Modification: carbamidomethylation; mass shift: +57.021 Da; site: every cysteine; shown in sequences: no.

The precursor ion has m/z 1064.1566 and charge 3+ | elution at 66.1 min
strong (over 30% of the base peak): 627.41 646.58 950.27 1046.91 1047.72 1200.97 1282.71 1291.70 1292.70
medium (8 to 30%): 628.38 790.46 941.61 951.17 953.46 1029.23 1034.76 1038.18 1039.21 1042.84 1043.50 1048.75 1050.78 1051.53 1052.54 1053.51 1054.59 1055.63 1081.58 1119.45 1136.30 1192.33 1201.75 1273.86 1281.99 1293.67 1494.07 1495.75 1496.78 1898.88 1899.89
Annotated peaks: [(1291.70, "y10+"), (1292.70, "y10+ M+1"), (646.58, "y10++"), (627.41, "y5+"), (950.27, "b17++"), (1200.97, "b21++"), (941.61, "b17-H2O++"), (790.46, "y6+"), (953.46, "y7+"), (1273.86, "b22-H2O++ or y21-NH3++"), (1495.75, "y12+"), (1496.78, "y12+ M+1"), (1119.45, "b20++"), (1494.07, "b25++"), (1281.99, "y21++"), (1136.30, "y19++"), (1055.63, "b19++"), (1192.33, "b21-H2O++"), (1081.58, "y8+")]
First choice: DKVGN[Deamidated]IEYFGMGGYYGFPLQYYPYYGK, probability 0.85
Modifications: deamidation on N5; Formula: C155H204N30O42S; Precursor error: +0.3 ppm; Species: Mus musculus; Precursor neutral mass: 3189.448 Da; Residues whose order the peaks leave open: D1-I6, E7-Y8, F9-Y15, G16-F17, P18-L19, P23-Y25, G26-K27

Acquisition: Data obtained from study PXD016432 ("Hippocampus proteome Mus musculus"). The origin of the sample is Mus musculus. Protease: trypsin. Instrument: Orbitrap Fusion ETD; fragmentation: CID. MS2 resolution: low (0.5 m/z tolerance).